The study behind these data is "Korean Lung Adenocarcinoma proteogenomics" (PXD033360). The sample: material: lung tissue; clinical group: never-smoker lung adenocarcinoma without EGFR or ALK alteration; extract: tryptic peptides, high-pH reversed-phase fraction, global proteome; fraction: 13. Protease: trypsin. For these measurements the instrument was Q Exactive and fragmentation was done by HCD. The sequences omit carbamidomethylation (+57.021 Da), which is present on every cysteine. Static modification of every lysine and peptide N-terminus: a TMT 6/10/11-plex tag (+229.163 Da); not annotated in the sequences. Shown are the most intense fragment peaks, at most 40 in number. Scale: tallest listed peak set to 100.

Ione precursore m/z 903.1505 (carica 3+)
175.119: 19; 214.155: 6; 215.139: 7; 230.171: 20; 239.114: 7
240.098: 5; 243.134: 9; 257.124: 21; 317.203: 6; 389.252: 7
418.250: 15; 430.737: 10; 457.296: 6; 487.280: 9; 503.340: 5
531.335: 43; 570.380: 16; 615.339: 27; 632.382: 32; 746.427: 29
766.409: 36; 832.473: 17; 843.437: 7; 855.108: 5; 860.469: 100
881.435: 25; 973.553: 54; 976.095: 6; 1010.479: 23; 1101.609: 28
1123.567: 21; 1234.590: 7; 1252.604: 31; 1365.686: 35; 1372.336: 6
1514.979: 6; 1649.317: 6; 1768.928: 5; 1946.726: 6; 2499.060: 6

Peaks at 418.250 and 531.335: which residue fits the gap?
It works out to 113.085, which fits leucine or isoleucine (L/I) (residue mass 113.084).

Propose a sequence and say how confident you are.
STITNNIQQIIEIEDTFETLR (confidence 0.99)

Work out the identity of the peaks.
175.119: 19 y1; 214.155: 6 n/a; 215.139: 7 internal-TI; 230.171: 20 cleaved tag; 239.114: 7 n/a
240.098: 5 n/a; 243.134: 9 internal-IE; 257.124: 21 internal-QQ; 317.203: 6 b1; 389.252: 7 y3
418.250: 15 b2; 430.737: 10 n/a; 457.296: 6 n/a; 487.280: 9 n/a; 503.340: 5 a3
531.335: 43 b3; 570.380: 16 n/a; 615.339: 27 n/a; 632.382: 32 b4; 746.427: 29 b5
766.409: 36 y6; 832.473: 17 a6; 843.437: 7 b6-NH3; 855.108: 5 n/a; 860.469: 100 b6
881.435: 25 y7; 973.553: 54 b7; 976.095: 6 n/a; 1010.479: 23 y8; 1101.609: 28 b8
1123.567: 21 y9; 1234.590: 7 y10-H2O; 1252.604: 31 y10; 1365.686: 35 y11; 1372.336: 6 n/a
1514.979: 6 n/a; 1649.317: 6 n/a; 1768.928: 5 n/a; 1946.726: 6 n/a; 2499.060: 6 n/a